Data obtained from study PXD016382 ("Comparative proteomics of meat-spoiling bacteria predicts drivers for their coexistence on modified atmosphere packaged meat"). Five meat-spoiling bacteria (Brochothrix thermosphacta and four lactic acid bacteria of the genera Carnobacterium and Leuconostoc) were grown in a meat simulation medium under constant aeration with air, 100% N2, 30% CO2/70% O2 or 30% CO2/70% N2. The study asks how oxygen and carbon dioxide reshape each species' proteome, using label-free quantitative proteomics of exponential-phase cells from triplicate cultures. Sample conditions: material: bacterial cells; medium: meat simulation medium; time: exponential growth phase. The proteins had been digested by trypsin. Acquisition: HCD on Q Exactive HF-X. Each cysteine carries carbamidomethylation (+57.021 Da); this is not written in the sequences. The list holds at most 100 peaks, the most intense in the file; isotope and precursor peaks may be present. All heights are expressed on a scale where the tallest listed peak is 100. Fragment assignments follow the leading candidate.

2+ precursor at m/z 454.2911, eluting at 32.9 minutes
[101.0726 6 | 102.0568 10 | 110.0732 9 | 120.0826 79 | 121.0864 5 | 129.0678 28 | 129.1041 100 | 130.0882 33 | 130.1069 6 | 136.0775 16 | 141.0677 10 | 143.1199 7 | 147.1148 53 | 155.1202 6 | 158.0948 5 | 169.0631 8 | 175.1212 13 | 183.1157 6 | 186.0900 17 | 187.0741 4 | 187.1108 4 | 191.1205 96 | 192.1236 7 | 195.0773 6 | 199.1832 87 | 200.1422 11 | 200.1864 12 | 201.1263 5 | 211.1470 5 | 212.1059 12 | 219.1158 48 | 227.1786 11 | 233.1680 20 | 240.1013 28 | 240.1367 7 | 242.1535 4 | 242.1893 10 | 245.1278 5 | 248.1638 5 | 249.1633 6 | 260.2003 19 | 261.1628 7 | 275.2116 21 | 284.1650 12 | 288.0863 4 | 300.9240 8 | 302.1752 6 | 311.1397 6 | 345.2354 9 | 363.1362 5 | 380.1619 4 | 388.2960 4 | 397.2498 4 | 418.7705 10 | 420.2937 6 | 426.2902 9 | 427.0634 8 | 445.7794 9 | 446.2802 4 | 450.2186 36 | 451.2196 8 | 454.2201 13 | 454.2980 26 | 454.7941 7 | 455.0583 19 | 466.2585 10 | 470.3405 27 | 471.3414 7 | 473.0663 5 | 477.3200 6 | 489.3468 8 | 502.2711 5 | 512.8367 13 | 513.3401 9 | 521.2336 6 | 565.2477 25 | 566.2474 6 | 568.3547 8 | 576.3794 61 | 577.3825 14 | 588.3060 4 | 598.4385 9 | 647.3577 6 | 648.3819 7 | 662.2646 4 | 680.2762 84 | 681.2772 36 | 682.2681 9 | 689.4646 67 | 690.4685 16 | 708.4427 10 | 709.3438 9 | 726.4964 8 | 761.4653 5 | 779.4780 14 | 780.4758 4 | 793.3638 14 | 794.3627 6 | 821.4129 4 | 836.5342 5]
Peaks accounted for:
147.1148 → y1
275.2116 → y2
388.2960 → y3
489.3468 → y4
576.3794 → y5
689.4646 → y6
345.2354 → y6^2
836.5342 → y7
418.7705 → y7^2
219.1158 → b2
761.4653 → b7
129.1041 → y1-H2O
130.0882 → y1-NH3
502.2711 → b5-H2O
191.1205 → a2
445.7794 → precursor-NH3^2
284.1650 → int(IST-H2O)
302.1752 → int(IST)
120.0826 → Imm-F
121.0864 → Imm-F 13C
130.1069 → y1-H2O 13C
192.1236 → a2 13C
446.2802 → precursor-NH3^2 13C
577.3825 → y5 13C
690.4685 → y6 13C
Rank 1: AFISTIKK (almost certain)
Monoisotopic mass: 906.5539 Da
Mass error: +15.2 ppm
Intensity explained: 43%
Organism: Carnobacterium maltaromaticum
Neutral mass: 906.568 Da
Order taken from the database: none